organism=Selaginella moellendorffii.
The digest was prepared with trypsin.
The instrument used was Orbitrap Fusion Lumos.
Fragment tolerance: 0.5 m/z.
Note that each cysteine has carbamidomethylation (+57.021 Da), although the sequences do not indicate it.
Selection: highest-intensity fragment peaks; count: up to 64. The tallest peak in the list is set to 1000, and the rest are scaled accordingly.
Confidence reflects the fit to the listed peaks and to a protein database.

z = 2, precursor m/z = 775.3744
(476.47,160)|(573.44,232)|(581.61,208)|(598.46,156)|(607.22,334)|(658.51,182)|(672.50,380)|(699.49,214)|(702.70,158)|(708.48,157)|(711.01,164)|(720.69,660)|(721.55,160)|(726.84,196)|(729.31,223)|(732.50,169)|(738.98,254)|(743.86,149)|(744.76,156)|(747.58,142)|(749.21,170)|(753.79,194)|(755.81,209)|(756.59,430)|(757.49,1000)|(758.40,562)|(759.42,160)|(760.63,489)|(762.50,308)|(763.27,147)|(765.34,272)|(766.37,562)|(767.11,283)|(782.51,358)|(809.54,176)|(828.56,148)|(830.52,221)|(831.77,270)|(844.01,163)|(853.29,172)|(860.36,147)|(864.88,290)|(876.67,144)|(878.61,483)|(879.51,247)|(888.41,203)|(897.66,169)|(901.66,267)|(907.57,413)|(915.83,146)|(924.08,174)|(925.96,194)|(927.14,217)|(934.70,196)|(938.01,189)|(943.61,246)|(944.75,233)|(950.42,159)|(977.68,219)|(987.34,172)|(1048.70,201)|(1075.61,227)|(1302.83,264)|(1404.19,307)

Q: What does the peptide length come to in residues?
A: Peptide length = 15 residues.

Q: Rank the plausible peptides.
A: ATDGDIVSAIMDLTQ 0.99

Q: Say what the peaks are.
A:
720.69 y6
766.37 precursor-H2O++
878.61 y8
672.50 b7
1302.83 b13
879.51 y8 isotope
943.61 b10
573.44 b6
830.52 b9
977.68 y9
476.47 y4
721.55 y6 isotope